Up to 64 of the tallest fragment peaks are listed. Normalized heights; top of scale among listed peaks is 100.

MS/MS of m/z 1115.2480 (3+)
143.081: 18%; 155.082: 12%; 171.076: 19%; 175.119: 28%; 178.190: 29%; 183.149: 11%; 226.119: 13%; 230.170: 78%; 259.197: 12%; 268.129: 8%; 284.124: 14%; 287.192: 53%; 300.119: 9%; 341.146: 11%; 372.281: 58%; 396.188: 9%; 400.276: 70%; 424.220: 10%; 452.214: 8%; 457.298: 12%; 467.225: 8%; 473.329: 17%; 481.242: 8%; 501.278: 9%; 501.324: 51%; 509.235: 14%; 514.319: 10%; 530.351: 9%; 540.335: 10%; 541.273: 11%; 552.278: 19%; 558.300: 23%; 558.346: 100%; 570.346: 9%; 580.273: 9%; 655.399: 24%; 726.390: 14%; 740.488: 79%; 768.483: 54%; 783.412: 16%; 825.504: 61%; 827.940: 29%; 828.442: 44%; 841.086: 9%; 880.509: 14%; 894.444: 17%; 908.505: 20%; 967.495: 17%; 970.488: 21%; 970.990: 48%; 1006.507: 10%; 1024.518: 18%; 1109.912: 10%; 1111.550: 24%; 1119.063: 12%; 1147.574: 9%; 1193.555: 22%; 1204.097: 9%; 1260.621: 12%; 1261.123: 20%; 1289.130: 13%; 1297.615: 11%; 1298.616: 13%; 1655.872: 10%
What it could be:
1) [+229.1629]-GLTGPIGP[+15.9949]P[+15.9949]GPAGAP[+15.9949]GDK[+229.1629]GESGPSGPAGPTGAR (prob. 35%)
2) [+229.1629]-GLTGPIGPP[+15.9949]GP[+15.9949]AGAP[+15.9949]GDK[+229.1629]GESGPSGPAGPTGAR (prob. 35%)
Positional isomers that this scan does not fully resolve.
Observed mass: 3342.722 Da
Peak labels (best match):
175.119	y1 +R
501.278	y5
558.300	y6 +G
726.390	y8 +PA
783.412	y9 +G
967.495	y11 +PS
1024.518	y12 +G
1111.550	y13 +S
1297.615	y15 +GE
827.940	y16^2 +K[+229.1629]
970.488	y19^2 +P[+15.9949]GD
287.192	b1 +[+229.1629]-G
400.276	b2 +L
501.324	b3 +T
558.346	b4 +G
655.399	b5 +P
768.483	b6 +I
825.504	b7 +G
541.273	y6-NH3
1006.507	y12-H2O
540.335	b4-H2O
259.197	a1
372.281	a2
473.329	a3
530.351	a4
740.488	a6
143.081	internal GP[+15.9949]-CO
155.082	internal GP
171.076	internal GP[+15.9949]
226.119	internal GPA
268.129	internal P[+15.9949]GP
284.124	internal GP[+15.9949]P[+15.9949]
341.146	internal GP[+15.9949]P[+15.9949]G
396.188	internal P[+15.9949]GPAG
424.220	internal PAGPT
452.214	internal P[+15.9949]P[+15.9949]GPA
467.225	internal P[+15.9949]GPAGA
481.242	internal PAGPTG
509.235	internal P[+15.9949]P[+15.9949]GPAG
230.170	tag ion
828.442	y16^2 M+1
970.990	y19^2 M+1
1298.616	y15 M+1

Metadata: The sample was obtained from Homo sapiens. The peptides come from proteins digested with trypsin. The peptide ions were fragmented by HCD; the mass spectrometer was Q Exactive.